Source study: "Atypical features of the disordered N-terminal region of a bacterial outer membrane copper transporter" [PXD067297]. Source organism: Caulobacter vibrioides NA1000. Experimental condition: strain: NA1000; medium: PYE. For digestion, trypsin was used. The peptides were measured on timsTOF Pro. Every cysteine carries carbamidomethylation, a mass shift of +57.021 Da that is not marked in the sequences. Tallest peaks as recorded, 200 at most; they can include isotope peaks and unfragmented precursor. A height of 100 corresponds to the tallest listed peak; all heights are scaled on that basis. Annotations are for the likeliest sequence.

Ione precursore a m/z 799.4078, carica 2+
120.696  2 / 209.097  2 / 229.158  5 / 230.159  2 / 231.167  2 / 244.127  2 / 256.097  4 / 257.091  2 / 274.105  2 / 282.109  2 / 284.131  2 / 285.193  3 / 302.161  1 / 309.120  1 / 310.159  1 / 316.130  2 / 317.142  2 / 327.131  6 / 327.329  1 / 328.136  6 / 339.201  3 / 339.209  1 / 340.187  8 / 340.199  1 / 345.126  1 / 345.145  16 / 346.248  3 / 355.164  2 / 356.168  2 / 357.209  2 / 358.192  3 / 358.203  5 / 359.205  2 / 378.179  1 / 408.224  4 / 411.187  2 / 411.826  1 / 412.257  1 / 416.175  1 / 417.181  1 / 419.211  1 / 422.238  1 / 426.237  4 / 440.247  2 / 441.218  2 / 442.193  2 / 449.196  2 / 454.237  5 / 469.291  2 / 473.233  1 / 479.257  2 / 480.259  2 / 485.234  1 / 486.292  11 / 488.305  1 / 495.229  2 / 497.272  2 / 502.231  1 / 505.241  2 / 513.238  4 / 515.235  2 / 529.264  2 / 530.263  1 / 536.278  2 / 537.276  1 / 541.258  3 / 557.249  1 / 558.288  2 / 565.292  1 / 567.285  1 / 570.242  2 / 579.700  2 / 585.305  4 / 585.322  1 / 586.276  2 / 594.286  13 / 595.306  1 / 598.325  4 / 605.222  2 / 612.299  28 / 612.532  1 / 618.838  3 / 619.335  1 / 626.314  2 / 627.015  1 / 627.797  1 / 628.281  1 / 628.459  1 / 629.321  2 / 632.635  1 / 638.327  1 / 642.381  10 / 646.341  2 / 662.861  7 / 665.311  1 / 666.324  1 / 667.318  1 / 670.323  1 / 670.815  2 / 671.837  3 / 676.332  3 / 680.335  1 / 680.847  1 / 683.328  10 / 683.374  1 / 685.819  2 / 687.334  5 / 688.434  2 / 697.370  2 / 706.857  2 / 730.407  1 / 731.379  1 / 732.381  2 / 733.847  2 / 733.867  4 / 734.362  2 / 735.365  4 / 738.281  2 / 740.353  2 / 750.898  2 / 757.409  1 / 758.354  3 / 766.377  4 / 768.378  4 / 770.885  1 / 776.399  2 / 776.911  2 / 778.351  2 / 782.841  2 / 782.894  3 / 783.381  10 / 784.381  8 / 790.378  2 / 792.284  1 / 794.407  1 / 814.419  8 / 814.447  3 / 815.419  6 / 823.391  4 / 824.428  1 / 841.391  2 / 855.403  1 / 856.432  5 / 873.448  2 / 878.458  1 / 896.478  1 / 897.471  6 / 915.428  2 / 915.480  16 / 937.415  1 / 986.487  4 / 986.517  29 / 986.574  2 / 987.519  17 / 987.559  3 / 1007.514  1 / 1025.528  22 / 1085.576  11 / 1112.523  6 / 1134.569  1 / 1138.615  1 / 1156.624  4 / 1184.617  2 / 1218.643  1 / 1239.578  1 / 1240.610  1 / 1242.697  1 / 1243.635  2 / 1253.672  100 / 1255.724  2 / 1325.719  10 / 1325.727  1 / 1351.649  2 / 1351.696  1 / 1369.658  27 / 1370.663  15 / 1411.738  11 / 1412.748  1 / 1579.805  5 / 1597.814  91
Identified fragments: 229.16 [y(2)]; 358.19 [y(3)]; 486.29 [y(4)]; 642.38 [y(6)]; 757.41 [y(7)]; 814.42 [y(8)]; 915.48 [y(9)]; 986.52 [y(10)]; 1085.58 [y(11)]; 1156.62 [y(12)]; 1253.67 [y(13)]; 662.86 [y(14)++]; 1411.74 [y(15)]; 770.89 [y(16)++]; 274.11 [b(3)]; 345.15 [b(4)]; 442.19 [b(5)]; 513.24 [b(6)]; 612.30 [b(7)]; 683.33 [b(8)]; 841.39 [b(10)]; 1112.52 [b(13)]; 1240.61 [b(14)]; 1369.66 [b(15)]; 733.87 [b(16)++]; 340.19 [y(3)-H2O]; 897.47 [y(9)-H2O]; 1138.62 [y(12)-H2O]; 618.84 [y(13)-NH3++]; 697.37 [y(15)-H2O++]; 256.10 [b(3)-H2O]; 327.13 [b(4)-H2O]; 495.23 [b(6)-H2O]; 594.29 [b(7)-H2O]; 766.38 [b(9)-H2O]; 823.39 [b(10)-H2O]; 1351.65 [b(15)-H2O]; 676.33 [b(15)-H2O++]; 485.23 [a(6)]; 1597.81 [prec]; 285.19 [int GVK]; 339.20 [int APAV]; 440.25 [int PAVAT]; 497.27 [int PAVATG]; 619.34 [y(13)-NH3++ M+1]; 734.36 [b(16)++ M+1]; 815.42 [y(8) M+1]; 987.52 [y(10) M+1]; 1370.66 [b(15) M+1]; 1412.75 [y(15) M+1]
Call: GESAPAVATGDGVKEPL [0.99]
Modified residues: none
Monoisotopic mass: 1596.7995 Da
Share of listed intensity explained: 64%
Backbone bonds with an ion: 15 of 16
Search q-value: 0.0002
Protein match: Outer membrane protein (CCNA_03609, A0A0H3CCM9)
Protein positions: 375-391
Species: Caulobacter vibrioides
Precursor neutral mass: 1596.801 Da
Specificity: one end was not made by the enzyme